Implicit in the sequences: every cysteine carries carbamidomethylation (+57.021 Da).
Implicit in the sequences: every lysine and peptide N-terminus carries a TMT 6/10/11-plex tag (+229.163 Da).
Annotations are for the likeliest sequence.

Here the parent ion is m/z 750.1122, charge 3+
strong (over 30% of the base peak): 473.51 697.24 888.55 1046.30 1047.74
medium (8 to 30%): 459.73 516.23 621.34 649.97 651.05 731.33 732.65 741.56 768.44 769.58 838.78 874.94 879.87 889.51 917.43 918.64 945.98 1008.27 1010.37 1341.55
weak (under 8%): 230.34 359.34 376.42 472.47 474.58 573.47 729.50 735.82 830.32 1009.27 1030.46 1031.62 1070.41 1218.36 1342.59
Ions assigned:
  473.51 y2
  830.32 y3
  917.43 y4
  1030.46 y5
  516.23 y5^2+
  621.34 y7^2+
  838.78 y11^2+
  945.98 y13^2+
  1008.27 b7
  1218.36 b9
  888.55 b12^2+
  474.58 y2 M+1
  1009.27 b7 M+1
Call: ELTSTCSPIISKPK (prob. 99%)
Error: +1.4 ppm; Share of listed intensity explained: 30%; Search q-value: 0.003; From protein: Heat shock 70 kDa protein 4 (HSPA4, P34932); Residues: 774-787; Precursor neutral mass: 2247.315 Da; Residues whose order the peaks leave open: L2-T3, S4-S7, P8-I9, P13-K14

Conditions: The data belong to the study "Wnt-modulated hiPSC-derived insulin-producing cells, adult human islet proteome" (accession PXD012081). The biological source of the sample is Homo sapiens. Recorded for this sample: run type: fraction series; material: hiPSC-derived pancreatic endocrine cells and adult pancreatic islets (mixed in TMT pool); extract: basic pH reversed-phase peptide fraction. Digestion was done with trypsin. The fragmentation method was CID, and the measurements were made on Orbitrap Fusion. Fragments were measured at unit resolution, so match them within 0.5 m/z.